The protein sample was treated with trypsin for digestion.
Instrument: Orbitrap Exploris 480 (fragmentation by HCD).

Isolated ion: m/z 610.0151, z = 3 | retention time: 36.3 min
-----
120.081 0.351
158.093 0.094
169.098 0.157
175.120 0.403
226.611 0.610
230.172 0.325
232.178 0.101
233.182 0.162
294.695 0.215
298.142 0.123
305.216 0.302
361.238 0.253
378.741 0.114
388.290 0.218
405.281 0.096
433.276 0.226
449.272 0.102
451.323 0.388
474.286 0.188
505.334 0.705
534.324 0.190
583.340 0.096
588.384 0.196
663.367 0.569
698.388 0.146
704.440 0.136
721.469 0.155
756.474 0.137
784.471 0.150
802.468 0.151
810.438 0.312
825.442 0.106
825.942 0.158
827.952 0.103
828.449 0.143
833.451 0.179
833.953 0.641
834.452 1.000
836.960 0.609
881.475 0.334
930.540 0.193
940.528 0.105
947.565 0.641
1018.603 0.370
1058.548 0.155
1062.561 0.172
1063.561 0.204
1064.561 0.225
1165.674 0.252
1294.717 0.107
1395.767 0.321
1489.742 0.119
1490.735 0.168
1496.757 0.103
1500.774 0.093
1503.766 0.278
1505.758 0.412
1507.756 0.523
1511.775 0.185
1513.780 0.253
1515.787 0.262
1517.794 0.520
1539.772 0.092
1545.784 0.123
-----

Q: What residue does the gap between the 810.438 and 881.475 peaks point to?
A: Observed 71.037, residue mass 71.037, matched to alanine (A).

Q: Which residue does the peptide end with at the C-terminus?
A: R = arginine.

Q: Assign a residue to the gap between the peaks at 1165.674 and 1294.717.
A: Between the peaks lies a gap of 129.043, matching glutamate (E), for which the residue mass is 129.043.

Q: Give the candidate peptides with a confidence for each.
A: [+304.2071]-QTEFAPEGGK[+304.2071]R
Reliability: 99%

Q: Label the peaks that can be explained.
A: 120.081 Imm-F, 158.093 y1-NH3, 175.120 y1, 298.142 internal APE, 305.216 cleaved tag, 361.238 y4++, 405.281 a1, 433.276 b1, 474.286 y6++, 534.324 b2, 583.340 y8++, 663.367 b3, 698.388 y10++, 704.440 y4-NH3, 721.469 y4, 810.438 b4, 881.475 b5, 930.540 y6-NH3, 947.565 y6, 1018.603 y7, 1165.674 y8, 1294.717 y9, 1395.767 y10